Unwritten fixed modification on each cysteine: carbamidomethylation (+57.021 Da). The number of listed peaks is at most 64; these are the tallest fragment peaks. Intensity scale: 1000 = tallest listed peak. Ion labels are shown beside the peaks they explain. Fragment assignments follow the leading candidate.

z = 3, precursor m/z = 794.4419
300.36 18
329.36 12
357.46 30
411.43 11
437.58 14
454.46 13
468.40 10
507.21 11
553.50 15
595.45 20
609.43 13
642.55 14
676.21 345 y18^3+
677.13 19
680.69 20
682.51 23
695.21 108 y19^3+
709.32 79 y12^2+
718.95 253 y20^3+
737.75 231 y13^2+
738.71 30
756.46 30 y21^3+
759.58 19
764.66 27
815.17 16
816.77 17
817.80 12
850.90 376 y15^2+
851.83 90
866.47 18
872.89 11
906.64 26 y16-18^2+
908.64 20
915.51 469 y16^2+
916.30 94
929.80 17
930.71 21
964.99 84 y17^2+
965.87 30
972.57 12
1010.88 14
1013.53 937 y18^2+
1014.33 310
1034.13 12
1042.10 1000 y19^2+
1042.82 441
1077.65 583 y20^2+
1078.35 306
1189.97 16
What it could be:
#1 NLAGPVEIIGN(+0.98)IMEISNLLNKK: 40%
#2 NLAGPVEIIGNIMEISN(+0.98)LLNKK: 15%
#3 NLAGPVEIIGNIMEISNLLN(+0.98)KK: 15%
Too few site-determining ions to place the modification firmly.
Measured neutral mass: 2380.304 Da

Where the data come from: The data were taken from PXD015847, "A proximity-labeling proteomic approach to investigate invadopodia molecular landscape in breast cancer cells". Species of origin: Homo sapiens. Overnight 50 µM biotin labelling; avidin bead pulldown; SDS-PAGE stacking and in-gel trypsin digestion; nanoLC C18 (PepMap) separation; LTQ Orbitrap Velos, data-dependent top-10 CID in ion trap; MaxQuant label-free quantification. Experimental condition: strain: MDA-MB-231; material: cells; extract: avidin pulldown of biotinylated proteins. The proteins underwent trypsin digestion. Acquisition instrument: LTQ Orbitrap Velos. Expect fragment mass errors of up to 0.5 m/z.